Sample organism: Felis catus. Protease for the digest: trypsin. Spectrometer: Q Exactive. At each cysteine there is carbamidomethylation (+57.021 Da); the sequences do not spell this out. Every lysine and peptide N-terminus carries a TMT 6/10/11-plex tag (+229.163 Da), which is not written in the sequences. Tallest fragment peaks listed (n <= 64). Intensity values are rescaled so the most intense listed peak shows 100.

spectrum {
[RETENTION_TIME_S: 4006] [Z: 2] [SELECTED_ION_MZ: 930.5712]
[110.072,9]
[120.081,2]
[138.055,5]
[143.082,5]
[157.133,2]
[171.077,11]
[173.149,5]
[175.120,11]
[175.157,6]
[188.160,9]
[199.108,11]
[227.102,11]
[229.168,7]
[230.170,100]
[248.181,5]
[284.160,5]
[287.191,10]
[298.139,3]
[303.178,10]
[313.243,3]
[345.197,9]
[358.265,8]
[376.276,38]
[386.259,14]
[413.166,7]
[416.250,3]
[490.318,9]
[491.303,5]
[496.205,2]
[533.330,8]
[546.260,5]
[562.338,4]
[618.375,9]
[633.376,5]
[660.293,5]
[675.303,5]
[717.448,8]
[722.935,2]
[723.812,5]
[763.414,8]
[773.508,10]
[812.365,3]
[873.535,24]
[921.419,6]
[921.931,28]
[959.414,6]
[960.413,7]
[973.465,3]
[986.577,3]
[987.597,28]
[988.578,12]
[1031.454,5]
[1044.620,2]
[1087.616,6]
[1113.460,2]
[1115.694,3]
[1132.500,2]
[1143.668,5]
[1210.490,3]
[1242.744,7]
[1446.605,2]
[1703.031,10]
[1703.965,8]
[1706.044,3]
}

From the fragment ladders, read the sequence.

Given a precursor m/z of 930.5712 and a charge of 2+, the neutral mass equals 1859.128 Da.

Starting from water plus a proton (19.018), the y series reads from the C-terminus:
y1 376.276: +357.258 = K(+229.16)
y2 490.318: +114.042 = N
y3 618.375: +128.057 = Q
y4 717.448: +99.073 = V
y? 873.535: +156.087 = maybe R, or G + V; order not shown
y? 988.578: +115.043 = D
Going from the last y ion to the whole peptide (MH+): 871.56 = an unresolved gap

The b-ion series, read from the N-terminus, with a start of 1.007 (one proton):
b1 416.250: +415.243 = W with the terminal +229.16
b2 773.508: +357.258 = K(+229.16)
b4 987.597: +214.089 = maybe D + V; order not shown
b5 1044.620: +57.023 = G
b7 1242.744: +198.124 = possibly V + V
What remains between the final b ion and the whole peptide (MH+, less water)? 599.38 = an unresolved gap

Across the two ladders, b 773.508 to the complement of y 988.578: 99.06 = V
Across the two ladders, b 1044.620 to the complement of y 717.448: 99.07 = V

The matched peptide reads WKVDGVVQNK and has a calculated mass of 1859.124 Da.

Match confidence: confident
Explained peaks: tag ion at 230.170, y1 at 376.276, b4 at 987.597, y6 at 873.535, y7 at 988.578, b2 at 773.508, y2 at 490.318, y3 at 618.375, y1-H2O at 358.265, y4 at 717.448, b7 at 1242.744, y8 at 1087.616, b1 at 416.250, b5 at 1044.620, y9^2 at 722.935